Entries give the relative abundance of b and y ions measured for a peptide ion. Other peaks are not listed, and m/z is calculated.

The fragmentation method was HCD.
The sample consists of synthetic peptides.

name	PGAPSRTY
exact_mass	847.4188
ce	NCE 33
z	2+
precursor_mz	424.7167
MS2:
ion 155.081: 56 b2
ion 182.081: 2 y1
ion 226.119: 21 b3
ion 283.129: 2 y2
ion 312.161: 8 y5(2+)
ion 439.230: 2 y3
ion 526.262: 8 y4
ion 623.315: 70 y5
ion 694.352: 23 y6
ion 751.373: 100 y7

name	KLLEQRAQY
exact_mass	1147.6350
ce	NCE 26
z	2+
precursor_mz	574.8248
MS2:
ion 182.081: 5 y1
ion 242.186: 30 b2
ion 310.140: 5 y2
ion 355.270: 17 b3
ion 381.177: 2 y3
ion 384.740: 1 b6(2+)
ion 420.259: 4 b7(2+)
ion 454.235: 4 y7(2+)
ion 484.288: 83 b8(2+)
ion 510.777: 5 y8(2+)
ion 537.278: 10 y4
ion 612.372: 2 b5
ion 665.337: 35 y5
ion 768.473: 4 b6
ion 794.379: 38 y6
ion 839.510: 6 b7
ion 907.463: 100 y7
ion 967.568: 2 b8
ion 1020.547: 60 y8

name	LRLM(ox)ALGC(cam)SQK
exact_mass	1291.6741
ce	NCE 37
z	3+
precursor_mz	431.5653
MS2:
ion 147.113: 27 y1
ion 192.142: 7 b3(2+)
ion 265.660: 24 b4(2+)
ion 270.192: 28 b2
ion 275.171: 14 y2
ion 301.178: 3 b5(2+)
ion 362.203: 40 y3
ion 383.277: 47 b3
ion 522.234: 14 y4
ion 530.312: 57 b4
ion 579.255: 100 y5
ion 601.349: 72 b5
ion 692.340: 9 y6
ion 763.377: 4 y7

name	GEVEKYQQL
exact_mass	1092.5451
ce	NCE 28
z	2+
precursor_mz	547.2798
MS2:
ion 132.102: 17 y1
ion 187.071: 100 b2
ion 260.160: 20 y2
ion 286.140: 25 b3
ion 388.219: 4 y3
ion 415.182: 11 b4
ion 417.703: 6 b7(2+)
ion 454.248: 12 y7(2+)
ion 481.733: 6 b8(2+)
ion 543.277: 5 b5
ion 551.282: 5 y4
ion 679.377: 32 y5
ion 706.341: 15 b6
ion 808.420: 62 y6
ion 834.399: 36 b7
ion 907.488: 45 y7
ion 962.458: 14 b8

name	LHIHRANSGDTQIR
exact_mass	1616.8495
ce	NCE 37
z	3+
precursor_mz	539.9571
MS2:
ion 175.119: 10 y1
ion 251.150: 53 b2
ion 288.203: 1 y2
ion 364.234: 7 b3
ion 517.309: 24 y4
ion 551.281: 3 b10(2+)
ion 559.289: 9 y10(2+)
ion 627.819: 68 y11(2+)
ion 632.336: 2 y5
ion 684.361: 100 y12(2+)
ion 689.358: 5 y6
ion 752.890: 7 y13(2+)
ion 776.390: 3 y7
ion 890.433: 3 y8
ion 961.470: 9 y9
ion 1101.555: 2 b10

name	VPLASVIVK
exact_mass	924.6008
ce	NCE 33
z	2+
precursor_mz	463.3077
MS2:
ion 147.113: 18 y1
ion 197.128: 13 b2
ion 246.181: 17 y2
ion 310.213: 2 b3
ion 359.265: 10 y3
ion 381.250: 3 b4
ion 413.773: 100 y8(2+)
ion 458.334: 3 y4
ion 468.282: 16 b5
ion 545.366: 13 y5
ion 567.350: 3 b6
ion 616.403: 71 y6
ion 680.434: 4 b7
ion 729.487: 55 y7
ion 826.540: 16 y8

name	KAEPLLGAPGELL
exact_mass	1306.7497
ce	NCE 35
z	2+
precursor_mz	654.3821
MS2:
ion 132.102: 16 y1
ion 200.139: 4 b2
ion 245.186: 45 y2
ion 326.705: 2 b6(2+)
ion 329.182: 20 b3
ion 355.216: 3 b7(2+)
ion 374.229: 1 y3
ion 390.734: 1 b8(2+)
ion 426.235: 1 b4
ion 439.261: 1 b9(2+)
ion 528.303: 69 y5
ion 532.293: 2 b11(2+)
ion 539.319: 10 b5
ion 599.340: 4 y6
ion 652.403: 26 b6
ion 709.424: 13 b7
ion 769.445: 2 y8
ion 780.461: 100 b8
ion 877.514: 1 b9
ion 934.536: 14 b10
ion 979.582: 2 y10
ion 1063.578: 69 b11
ion 1176.662: 8 b12

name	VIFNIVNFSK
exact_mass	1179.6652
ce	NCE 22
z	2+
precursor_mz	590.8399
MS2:
ion 147.113: 1 y1
ion 213.160: 46 b2
ion 234.145: 3 y2
ion 360.228: 6 b3
ion 381.213: 3 y3
ion 474.271: 7 b4
ion 484.764: 26 y8(2+)
ion 495.256: 10 y4
ion 541.306: 5 y9(2+)
ion 587.355: 8 b5
ion 594.325: 31 y5
ion 686.424: 3 b6
ion 707.409: 10 y6
ion 821.452: 21 y7
ion 947.535: 1 b8
ion 968.520: 100 y8
ion 1081.604: 4 y9

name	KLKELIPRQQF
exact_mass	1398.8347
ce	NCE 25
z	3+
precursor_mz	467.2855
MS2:
ion 166.086: 20 y1
ion 242.186: 3 b2
ion 306.708: 7 b5(2+)
ion 338.182: 34 y5(2+)
ion 363.250: 43 b6(2+)
ion 370.281: 2 b3
ion 394.724: 1 y6(2+)
ion 489.827: 2 b8(2+)
ion 499.324: 2 b4
ion 553.856: 4 b9(2+)
ion 578.305: 3 y4
ion 612.408: 21 b5
ion 617.885: 24 b10(2+)
ion 636.377: 2 y10(2+)
ion 675.357: 100 y5
ion 725.492: 11 b6
ion 788.441: 1 y6

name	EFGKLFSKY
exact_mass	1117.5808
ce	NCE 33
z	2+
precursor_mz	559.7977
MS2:
ion 182.081: 89 y1
ion 277.118: 21 b2
ion 310.176: 66 y2
ion 334.140: 2 b3
ion 393.231: 10 y6(2+)
ion 397.208: 59 y3
ion 421.742: 25 y7(2+)
ion 462.235: 9 b4
ion 469.261: 56 b8(2+)
ion 495.276: 47 y8(2+)
ion 544.277: 65 y4
ion 575.319: 23 b5
ion 657.361: 60 y5
ion 722.387: 13 b6
ion 785.456: 15 y6
ion 809.419: 11 b7
ion 842.477: 100 y7
ion 937.514: 18 b8
ion 989.545: 9 y8

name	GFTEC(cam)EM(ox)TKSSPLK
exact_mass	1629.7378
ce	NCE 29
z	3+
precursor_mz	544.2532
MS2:
ion 147.113: 28 y1
ion 205.097: 30 b2
ion 260.197: 3 y2
ion 306.145: 8 b3
ion 357.250: 13 y3
ion 444.282: 6 y4
ion 454.250: 6 y8(2+)
ion 518.771: 9 y9(2+)
ion 531.314: 13 y5
ion 598.786: 78 y10(2+)
ion 659.409: 5 y6
ion 663.307: 44 y11(2+)
ion 713.831: 100 y12(2+)
ion 760.456: 8 y7
ion 907.492: 5 y8
ion 1036.534: 5 y9
ion 1196.565: 5 y10

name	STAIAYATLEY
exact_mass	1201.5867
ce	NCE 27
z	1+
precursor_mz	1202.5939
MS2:
ion 260.124: 25 b3
ion 311.124: 8 y2
ion 373.208: 49 b4
ion 424.208: 8 y3
ion 444.245: 100 b5
ion 525.255: 8 y4
ion 596.293: 6 y5
ion 607.309: 76 b6
ion 678.346: 51 b7
ion 759.356: 15 y6
ion 779.393: 51 b8
ion 830.393: 7 y7
ion 892.477: 19 b9
ion 1021.520: 26 b10

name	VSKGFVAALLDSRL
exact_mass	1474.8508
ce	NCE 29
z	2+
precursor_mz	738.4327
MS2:
ion 132.102: 1 y1
ion 187.108: 7 b2
ion 288.203: 3 y2
ion 315.203: 13 b3
ion 372.224: 21 b4
ion 375.235: 91 y3
ion 490.262: 21 y4
ion 519.293: 34 b5
ion 603.346: 26 y5
ion 618.361: 28 b6
ion 645.382: 100 y12(2+)
ion 672.885: 9 b13(2+)
ion 688.898: 50 y13(2+)
ion 689.398: 34 b7
ion 716.430: 30 y6
ion 760.435: 10 b8
ion 787.467: 51 y7
ion 858.504: 100 y8
ion 873.519: 8 b9
ion 957.573: 61 y9
ion 986.603: 4 b10
ion 1101.630: 13 b11
ion 1104.641: 26 y10
ion 1161.663: 86 y11
ion 1289.758: 5 y12
ion 1376.790: 2 y13

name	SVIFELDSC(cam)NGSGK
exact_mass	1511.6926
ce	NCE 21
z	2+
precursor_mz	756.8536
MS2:
ion 147.113: 14 y1
ion 187.108: 47 b2
ion 204.134: 17 y2
ion 291.166: 10 y3
ion 300.192: 67 b3
ion 348.188: 12 y4
ion 447.260: 24 b4
ion 462.231: 10 y5
ion 576.303: 29 b5
ion 607.261: 32 y11(2+)
ion 622.261: 19 y6
ion 663.803: 90 y12(2+)
ion 689.387: 25 b6
ion 709.293: 42 y7
ion 804.414: 16 b7
ion 824.320: 100 y8
ion 891.446: 6 b8
ion 937.404: 83 y9
ion 1051.476: 5 b9
ion 1066.447: 78 y10
ion 1165.519: 7 b10
ion 1213.515: 99 y11
ion 1309.573: 6 b12
ion 1326.599: 23 y12